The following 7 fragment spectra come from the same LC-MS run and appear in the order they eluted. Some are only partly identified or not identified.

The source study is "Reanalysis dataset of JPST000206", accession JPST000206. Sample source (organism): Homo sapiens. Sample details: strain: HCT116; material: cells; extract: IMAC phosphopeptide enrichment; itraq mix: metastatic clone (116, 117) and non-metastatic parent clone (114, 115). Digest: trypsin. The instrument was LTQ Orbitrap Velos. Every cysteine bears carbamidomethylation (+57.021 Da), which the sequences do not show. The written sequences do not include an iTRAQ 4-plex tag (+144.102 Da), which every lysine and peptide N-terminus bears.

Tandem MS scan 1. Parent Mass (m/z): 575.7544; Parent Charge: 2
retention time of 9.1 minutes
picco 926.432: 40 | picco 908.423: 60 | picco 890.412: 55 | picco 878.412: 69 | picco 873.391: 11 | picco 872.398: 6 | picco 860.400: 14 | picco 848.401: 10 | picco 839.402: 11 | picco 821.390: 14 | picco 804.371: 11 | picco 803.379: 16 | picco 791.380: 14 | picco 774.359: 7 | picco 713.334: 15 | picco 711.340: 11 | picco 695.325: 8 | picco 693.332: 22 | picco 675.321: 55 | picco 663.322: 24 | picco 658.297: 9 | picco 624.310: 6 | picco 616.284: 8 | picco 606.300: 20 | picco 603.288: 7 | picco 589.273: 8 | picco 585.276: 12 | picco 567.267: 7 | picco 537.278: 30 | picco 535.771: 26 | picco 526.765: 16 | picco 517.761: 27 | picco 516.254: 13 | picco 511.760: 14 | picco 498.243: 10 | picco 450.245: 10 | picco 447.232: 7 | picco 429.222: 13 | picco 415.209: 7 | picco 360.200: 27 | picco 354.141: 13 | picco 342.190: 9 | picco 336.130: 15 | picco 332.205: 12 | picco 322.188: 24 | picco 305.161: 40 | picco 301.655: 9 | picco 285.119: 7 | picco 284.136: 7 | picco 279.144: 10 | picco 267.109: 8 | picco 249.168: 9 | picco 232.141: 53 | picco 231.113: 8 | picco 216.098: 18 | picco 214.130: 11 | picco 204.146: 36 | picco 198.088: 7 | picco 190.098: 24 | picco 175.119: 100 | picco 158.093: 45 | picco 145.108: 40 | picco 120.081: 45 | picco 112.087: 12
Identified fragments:
y1 175.119
y2 322.188
y3 450.245
y4 537.278
b1 232.141
b2 360.200
b3 447.232
y1-NH3 158.093
y2-NH3 305.161
y5-H3PO4 606.300
y6-H3PO4 693.332
y7-H3PO4 821.390
b2-H2O 342.190
b3-H2O 429.222
b4-H3PO4 516.254
b5-H3PO4 603.288
b7-H3PO4 878.412
a1 204.146
a2 332.205
parent-H3PO4^2 526.765
internal-QS-H2O 198.088
internal-QS 216.098
immonium R-NH3 112.087
immonium F 120.081
tag ion 145.108
Proposed sequence: SQSS(ph)SQFR (0.80); else SQS(ph)SSQFR (0.15)
Positional isomers that this scan does not fully resolve.

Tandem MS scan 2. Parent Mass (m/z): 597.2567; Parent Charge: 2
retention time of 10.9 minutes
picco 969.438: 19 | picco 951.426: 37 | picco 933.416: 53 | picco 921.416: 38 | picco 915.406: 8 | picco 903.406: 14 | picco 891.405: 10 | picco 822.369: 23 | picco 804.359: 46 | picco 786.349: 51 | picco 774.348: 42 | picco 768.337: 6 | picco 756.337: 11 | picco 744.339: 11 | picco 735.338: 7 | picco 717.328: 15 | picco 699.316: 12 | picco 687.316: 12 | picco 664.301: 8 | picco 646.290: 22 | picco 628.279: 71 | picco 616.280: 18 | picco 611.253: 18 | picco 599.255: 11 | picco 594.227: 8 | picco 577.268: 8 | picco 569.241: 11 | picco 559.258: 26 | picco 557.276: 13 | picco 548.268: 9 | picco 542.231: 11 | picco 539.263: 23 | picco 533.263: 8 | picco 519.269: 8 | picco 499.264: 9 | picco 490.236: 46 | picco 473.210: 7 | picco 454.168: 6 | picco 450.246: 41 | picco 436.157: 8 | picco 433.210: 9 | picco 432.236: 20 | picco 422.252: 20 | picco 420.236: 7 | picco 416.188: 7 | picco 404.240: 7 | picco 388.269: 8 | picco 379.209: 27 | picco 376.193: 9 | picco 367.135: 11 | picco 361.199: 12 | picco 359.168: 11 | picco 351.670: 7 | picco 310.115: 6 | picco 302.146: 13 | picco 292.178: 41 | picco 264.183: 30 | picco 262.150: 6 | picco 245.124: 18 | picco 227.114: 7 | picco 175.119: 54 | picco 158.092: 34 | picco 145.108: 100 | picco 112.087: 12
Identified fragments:
y1 175.119
y2 262.150
y4 376.193
y5 433.210
y6 490.236
y7 577.268
b1 292.178
b2 379.209
b3 450.246
y1-NH3 158.092
y2-NH3 245.124
y3-NH3 302.146
y4-NH3 359.168
y5-NH3 416.188
y6-NH3 473.210
y7-H2O 559.258
y8-H3PO4 646.290
y9-H3PO4 717.328
y10-H3PO4 804.359
b2-H2O 361.199
b3-H2O 432.236
b4-H3PO4 519.269
b10-H3PO4 921.416
a1 264.183
a3 422.252
parent-H3PO4^2 548.268
immonium R-NH3 112.087
tag ion 145.108
Proposed sequence: FSAS(ph)SGGGGSR (0.40); else FS(ph)ASSGGGGSR (0.30); else FSASS(ph)GGGGSR (0.30)
Positional isomers that this scan does not fully resolve.

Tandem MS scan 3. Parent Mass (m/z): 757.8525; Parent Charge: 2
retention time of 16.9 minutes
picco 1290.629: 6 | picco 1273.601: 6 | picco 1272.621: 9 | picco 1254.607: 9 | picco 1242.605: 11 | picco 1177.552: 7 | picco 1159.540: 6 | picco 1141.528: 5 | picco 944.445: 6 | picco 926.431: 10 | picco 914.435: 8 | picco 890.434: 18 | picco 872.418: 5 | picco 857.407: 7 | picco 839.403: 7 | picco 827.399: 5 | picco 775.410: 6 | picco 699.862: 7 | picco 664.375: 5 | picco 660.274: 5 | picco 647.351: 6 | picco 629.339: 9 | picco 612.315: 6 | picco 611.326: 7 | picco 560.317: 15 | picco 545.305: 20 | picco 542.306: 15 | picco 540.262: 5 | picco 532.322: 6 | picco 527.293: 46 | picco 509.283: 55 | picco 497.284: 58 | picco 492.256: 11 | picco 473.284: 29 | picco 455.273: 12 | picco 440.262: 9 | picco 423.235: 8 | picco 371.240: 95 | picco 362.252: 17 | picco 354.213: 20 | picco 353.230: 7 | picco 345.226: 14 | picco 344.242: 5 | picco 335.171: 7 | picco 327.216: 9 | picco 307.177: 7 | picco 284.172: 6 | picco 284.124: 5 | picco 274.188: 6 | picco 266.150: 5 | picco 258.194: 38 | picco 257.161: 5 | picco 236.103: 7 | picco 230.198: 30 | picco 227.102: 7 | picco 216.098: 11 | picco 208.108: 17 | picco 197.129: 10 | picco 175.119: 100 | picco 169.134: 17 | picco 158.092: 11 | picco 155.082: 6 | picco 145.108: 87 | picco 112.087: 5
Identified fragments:
y1 175.119
y2 274.188
y3 371.240
b1 258.194
b2 345.226
b3 473.284
b4 560.317
b5 647.351
b6 775.410
b7 890.434
y1-NH3 158.092
y2-NH3 257.161
y3-H2O 353.230
y3-NH3 354.213
y4-H3PO4 440.262
y5-H3PO4 527.293
y8-H3PO4 857.407
y9-H3PO4 944.445
y11-H3PO4 1159.540
b2-H2O 327.216
b3-H2O 455.273
b4-H2O 542.306
b5-H2O 629.339
b7-H2O 872.418
b11-H3PO4 1242.605
a1 230.198
a4 532.322
internal-PV-CO 169.134
internal-PV 197.129
internal-SQ 216.098
immonium R-NH3 112.087
tag ion 145.108
Proposed sequence: LSQSSQDSS(ph)PVR (0.98)

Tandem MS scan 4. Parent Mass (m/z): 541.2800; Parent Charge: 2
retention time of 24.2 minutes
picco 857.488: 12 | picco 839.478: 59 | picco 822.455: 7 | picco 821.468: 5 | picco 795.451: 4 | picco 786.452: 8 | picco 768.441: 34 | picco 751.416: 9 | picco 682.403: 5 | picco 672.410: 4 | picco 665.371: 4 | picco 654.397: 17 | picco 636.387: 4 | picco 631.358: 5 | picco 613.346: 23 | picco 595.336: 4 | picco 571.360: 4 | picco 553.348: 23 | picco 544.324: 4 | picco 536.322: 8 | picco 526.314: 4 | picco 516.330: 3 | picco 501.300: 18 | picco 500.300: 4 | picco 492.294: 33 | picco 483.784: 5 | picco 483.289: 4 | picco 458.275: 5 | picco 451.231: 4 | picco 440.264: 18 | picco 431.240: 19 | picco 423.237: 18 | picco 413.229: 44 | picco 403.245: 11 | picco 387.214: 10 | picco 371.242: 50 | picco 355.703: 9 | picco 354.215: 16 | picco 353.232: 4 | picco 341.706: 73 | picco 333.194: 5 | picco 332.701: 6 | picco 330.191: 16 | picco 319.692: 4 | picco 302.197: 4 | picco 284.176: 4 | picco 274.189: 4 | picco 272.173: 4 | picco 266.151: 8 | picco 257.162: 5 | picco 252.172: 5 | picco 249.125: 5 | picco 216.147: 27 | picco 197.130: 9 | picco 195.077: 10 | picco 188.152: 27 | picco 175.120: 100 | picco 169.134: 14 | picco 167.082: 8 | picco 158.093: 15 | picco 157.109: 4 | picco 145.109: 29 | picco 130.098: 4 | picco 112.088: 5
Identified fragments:
y1 175.120
y2 274.189
y3 371.242
b1 216.147
b2 330.191
b3 431.240
b4 544.324
y1-H2O 157.109
y1-NH3 158.093
y2-NH3 257.162
y3-H2O 353.232
y3-NH3 354.215
y4-H3PO4 440.264
y5-H3PO4 553.348
y6-H3PO4 654.397
y7-H3PO4 768.441
b3-H2O 413.229
b4-H2O 526.314
b5-H3PO4 613.346
a1 188.152
a2 302.197
a3 403.245
a4 516.330
parent-H3PO4^2 492.294
internal-PV-CO 169.134
internal-PV 197.130
immonium R-NH3 112.088
tag ion 145.109
Proposed sequence: ANTLS(ph)PVR (0.98)

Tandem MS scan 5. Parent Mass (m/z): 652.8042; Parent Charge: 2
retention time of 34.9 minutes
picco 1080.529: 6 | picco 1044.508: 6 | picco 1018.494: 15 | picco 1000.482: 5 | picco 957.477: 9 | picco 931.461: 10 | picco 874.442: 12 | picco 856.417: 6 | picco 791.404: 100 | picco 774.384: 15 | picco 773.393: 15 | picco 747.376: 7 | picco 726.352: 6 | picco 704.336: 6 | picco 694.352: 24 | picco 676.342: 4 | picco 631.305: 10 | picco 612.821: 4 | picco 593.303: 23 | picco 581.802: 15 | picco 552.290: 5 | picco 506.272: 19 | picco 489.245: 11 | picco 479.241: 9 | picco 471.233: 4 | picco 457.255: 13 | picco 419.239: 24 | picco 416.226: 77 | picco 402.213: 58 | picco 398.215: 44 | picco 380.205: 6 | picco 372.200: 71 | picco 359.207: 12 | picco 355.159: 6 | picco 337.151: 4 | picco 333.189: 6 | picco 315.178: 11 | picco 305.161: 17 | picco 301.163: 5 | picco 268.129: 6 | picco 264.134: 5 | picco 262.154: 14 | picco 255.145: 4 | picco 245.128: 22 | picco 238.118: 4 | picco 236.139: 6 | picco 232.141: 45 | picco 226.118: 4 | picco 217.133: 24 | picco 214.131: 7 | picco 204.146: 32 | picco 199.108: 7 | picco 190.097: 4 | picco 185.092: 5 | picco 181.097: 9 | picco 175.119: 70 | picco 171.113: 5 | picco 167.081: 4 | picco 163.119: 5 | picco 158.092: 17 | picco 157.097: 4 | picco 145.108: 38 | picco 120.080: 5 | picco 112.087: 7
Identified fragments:
y1 175.119
y3 419.239
y4 506.272
y5 593.303
y6 694.352
y7 791.404
b1 232.141
b2 333.189
y1-NH3 158.092
y2-NH3 305.161
y3-NH3 402.213
y4-NH3 489.245
y6-H2O 676.342
y7-H2O 773.393
y7-NH3 774.384
y8-H3PO4 874.442
b2-H2O 315.178
b3-H3PO4 416.226
a1 204.146
internal-SP-CO 157.097
internal-SP-H2O 167.081
internal-PT-CO 171.113
internal-PT-H2O 181.097
internal-SP 185.092
internal-PT 199.108
internal-PF-CO 217.133
internal-PF 245.128
immonium R-NH3 112.087
immonium F 120.080
tag ion 145.108
Proposed sequence: STT(ph)PTSSPFR (0.99)

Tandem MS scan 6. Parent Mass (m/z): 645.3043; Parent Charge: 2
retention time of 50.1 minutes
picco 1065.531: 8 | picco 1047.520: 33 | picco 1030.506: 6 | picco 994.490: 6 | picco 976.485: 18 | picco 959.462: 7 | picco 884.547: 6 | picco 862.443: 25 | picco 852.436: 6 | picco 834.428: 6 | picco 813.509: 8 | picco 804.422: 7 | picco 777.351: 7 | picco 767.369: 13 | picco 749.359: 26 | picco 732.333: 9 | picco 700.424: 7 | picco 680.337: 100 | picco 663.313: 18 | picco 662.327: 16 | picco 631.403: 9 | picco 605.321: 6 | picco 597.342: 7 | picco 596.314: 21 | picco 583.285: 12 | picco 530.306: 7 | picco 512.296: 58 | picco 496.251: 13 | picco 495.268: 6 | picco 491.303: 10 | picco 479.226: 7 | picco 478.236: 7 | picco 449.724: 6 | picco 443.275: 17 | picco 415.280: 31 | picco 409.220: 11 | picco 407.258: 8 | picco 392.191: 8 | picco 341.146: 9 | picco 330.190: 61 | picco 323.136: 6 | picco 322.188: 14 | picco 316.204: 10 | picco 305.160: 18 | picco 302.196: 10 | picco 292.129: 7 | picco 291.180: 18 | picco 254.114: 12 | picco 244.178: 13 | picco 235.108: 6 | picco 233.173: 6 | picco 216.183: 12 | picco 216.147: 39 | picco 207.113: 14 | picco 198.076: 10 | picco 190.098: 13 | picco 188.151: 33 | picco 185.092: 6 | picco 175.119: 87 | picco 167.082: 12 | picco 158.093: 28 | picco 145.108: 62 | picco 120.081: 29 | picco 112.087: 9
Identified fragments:
y1 175.119
y2 322.188
y3 409.220
y4 496.251
y5 583.285
y6 680.337
b1 216.147
b2 330.190
b3 443.275
y1-NH3 158.093
y2-NH3 305.160
y3-NH3 392.191
y4-H2O 478.236
y4-NH3 479.226
y6-H2O 662.327
y6-NH3 663.313
y7-H3PO4 749.359
y8-H3PO4 862.443
y9-H3PO4 976.485
b4-H3PO4 512.296
a1 188.151
a2 302.196
a3 415.280
parent-H3PO4^2 596.314
internal-PS-H2O 167.082
internal-PS 185.092
internal-SF-CO 207.113
internal-SF 235.108
immonium R-NH3 112.087
immonium F 120.081
tag ion 145.108
Proposed sequence: ANLS(ph)PSSSFR (0.99)

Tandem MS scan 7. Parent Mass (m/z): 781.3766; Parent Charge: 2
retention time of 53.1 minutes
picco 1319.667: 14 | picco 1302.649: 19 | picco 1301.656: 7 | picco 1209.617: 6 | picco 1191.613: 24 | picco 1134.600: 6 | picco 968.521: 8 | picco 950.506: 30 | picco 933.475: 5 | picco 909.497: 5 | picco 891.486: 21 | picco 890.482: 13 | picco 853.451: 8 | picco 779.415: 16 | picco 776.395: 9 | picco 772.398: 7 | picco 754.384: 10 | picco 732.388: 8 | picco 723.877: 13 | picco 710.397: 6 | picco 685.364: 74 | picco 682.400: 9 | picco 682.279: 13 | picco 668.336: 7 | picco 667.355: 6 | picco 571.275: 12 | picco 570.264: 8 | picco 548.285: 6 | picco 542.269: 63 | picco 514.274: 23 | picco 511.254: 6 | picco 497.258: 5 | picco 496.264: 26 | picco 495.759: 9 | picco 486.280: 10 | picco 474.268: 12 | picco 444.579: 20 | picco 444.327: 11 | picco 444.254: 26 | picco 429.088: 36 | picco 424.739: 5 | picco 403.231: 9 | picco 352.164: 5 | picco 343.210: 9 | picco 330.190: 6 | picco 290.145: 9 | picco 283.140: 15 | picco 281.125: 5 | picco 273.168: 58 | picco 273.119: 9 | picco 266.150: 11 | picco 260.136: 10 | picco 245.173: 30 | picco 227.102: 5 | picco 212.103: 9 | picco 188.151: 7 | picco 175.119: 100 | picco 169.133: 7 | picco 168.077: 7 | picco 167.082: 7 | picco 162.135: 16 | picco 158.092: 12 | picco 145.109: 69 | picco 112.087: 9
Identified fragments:
y1 175.119
y2 290.145
y3 403.231
y4 474.268
y6 685.364
b1 273.168
b2 330.190
b4 514.274
b6 710.397
y1-NH3 158.092
y2-NH3 273.119
y6-H2O 667.355
y6-NH3 668.336
y7-H3PO4 754.384
y8-H3PO4 853.451
y9-H3PO4 950.506
y11-H3PO4 1134.600
y12-H3PO4 1191.613
b4-H2O 496.264
b7-H3PO4 779.415
a1 245.173
a4 486.280
a6 682.400
parent-H3PO4^2 732.388
internal-PN 212.103
internal-PNA 283.140
internal-PNALD 511.254
immonium R-NH3 112.087
tag ion 145.109
Proposed sequence: QGPSPVS(ph)PNALDR (0.99)